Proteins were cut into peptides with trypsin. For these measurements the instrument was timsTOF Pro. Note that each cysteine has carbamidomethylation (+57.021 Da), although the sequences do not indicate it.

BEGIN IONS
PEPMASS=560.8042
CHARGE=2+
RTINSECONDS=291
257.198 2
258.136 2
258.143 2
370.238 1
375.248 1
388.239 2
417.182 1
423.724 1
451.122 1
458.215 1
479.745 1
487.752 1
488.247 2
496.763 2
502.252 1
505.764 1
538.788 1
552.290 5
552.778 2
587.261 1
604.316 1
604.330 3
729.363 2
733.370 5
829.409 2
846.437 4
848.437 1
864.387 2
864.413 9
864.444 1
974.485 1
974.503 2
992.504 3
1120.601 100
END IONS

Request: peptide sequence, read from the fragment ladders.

The precursor at m/z 560.8042, charge 2+, has a neutral mass of 1119.594 Da.

Take water plus a proton (19.018) as the start and read the y series from the C-terminus:
y 604.330: +585.312 = an unassigned stretch
y 733.370: +129.040 = E
y 864.413: +131.043 = M
y 992.504: +128.091 = K
Spacing between the final y ion and MH+: 128.10 = K

b ladder as read from the N-terminus, with a proton (1.007) as the base:
b2 257.198: +256.191 = maybe K + K
b3 388.239: +131.041 = M
b 846.437: +458.198 = an unassigned stretch
b 974.503: +128.066 = Q
Final b -> MH+ less water: 128.09 = K

Between the cleavages of b 846.437 and y 604.330, by the precursor mass: 329.16 = an unassigned stretch

So far the sequence reads KKME<329.16>QK, with masses in place of the unread parts.

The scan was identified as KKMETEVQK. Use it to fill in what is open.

TEV accounts for the 329.16 gap (calc. 329.159).
The whole peptide comes to 1119.596 Da, against 1119.594 measured.

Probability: 99%
What each peak is:
m/z 1120.601: precursor
m/z 864.413: y_7
m/z 552.290: precursor-NH3^2
m/z 733.370: y_6
m/z 846.437: b_7
m/z 992.504: y_8
m/z 604.330: y_5
m/z 257.198: b_2
m/z 496.763: y_8^2
m/z 388.239: b_3
m/z 829.409: b_7-NH3
m/z 488.247: y_8-NH3^2
m/z 258.143: y_2-NH3
m/z 974.503: b_8
m/z 729.363: b_6-H2O
m/z 423.724: b_7^2
m/z 487.752: b_8^2